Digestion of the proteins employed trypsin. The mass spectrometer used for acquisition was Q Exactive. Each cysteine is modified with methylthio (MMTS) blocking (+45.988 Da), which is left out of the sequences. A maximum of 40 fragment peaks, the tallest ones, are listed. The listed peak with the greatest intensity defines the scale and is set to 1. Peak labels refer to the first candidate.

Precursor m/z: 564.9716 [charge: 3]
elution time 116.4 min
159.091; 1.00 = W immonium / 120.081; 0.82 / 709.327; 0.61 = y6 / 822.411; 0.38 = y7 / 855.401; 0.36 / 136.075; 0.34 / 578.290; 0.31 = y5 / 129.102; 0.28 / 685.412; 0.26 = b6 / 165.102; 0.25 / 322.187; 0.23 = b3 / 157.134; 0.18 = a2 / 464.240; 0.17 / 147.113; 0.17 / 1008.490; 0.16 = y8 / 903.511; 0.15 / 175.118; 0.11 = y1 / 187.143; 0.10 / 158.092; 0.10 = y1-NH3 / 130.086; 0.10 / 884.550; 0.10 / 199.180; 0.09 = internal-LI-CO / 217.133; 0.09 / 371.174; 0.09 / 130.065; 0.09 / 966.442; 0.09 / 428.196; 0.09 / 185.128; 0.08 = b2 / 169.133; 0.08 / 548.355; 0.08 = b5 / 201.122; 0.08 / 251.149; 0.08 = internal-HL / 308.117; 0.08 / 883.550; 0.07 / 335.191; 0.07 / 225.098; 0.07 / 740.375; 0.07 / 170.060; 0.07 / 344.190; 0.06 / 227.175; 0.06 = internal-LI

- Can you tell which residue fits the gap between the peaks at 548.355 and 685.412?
  The gap comes to 137.057. The residue that fits is histidine (H), residue mass 137.059.

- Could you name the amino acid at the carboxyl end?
  Arginine, i.e. R.

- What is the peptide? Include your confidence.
  LAHLIHWIMNTTSR
Estimated probability: 0.99

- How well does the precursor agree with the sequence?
  The calculated m/z comes out at 564.9716, for an error of 0.0 ppm.